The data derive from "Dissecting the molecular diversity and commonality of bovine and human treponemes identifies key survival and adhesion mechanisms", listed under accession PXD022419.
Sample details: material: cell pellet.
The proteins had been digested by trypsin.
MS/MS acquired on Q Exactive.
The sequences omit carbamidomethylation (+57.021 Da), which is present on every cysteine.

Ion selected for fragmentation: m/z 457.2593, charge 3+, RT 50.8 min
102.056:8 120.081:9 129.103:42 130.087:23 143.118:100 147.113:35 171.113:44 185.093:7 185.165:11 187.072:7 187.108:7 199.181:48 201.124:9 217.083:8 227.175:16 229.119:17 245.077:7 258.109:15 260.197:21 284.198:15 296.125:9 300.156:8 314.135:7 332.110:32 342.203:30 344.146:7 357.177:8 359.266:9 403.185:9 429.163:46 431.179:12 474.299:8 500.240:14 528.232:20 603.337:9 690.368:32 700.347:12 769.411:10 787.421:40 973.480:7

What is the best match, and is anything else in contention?
#1 AVLLDAPSEDVIK (99%)

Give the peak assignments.
143.12 is a2, 199.18 is internal LL-CO, 429.16 is internal PSED, 171.11 is b2, 129.10 is y1-H2O, 787.42 is y7, 147.11 is y1, 690.37 is y6, 332.11 is internal SED, 342.20 is internal LLD, 130.09 is y1-NH3, 260.20 is y2, 528.23 is internal PSEDV, 229.12 is internal LD, 227.18 is internal LL, 284.20 is b3, 431.18 is internal SEDV, 769.41 is y7-H2O, 201.12 is internal LD-CO, 359.27 is y3, 603.34 is y5, 296.13 is internal PSE-H2O, 102.06 is immonium E, 217.08 is internal SE, 300.16 is internal LDA, 314.14 is internal PSE, 187.07 is internal DA, 185.09 is internal PS, 973.48 is y9, 344.15 is internal EDV, 245.08 is internal ED

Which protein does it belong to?
Glutaconate CoA-transferase subunit B (HMPREF9195_01432, A0AA87TER8, Treponema medium), residues 234 to 246.

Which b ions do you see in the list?
b2 and b3.

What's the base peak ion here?
The signal at m/z 143.118 is annotated a2: the first 2 residues (AV), charge 1+, minus CO.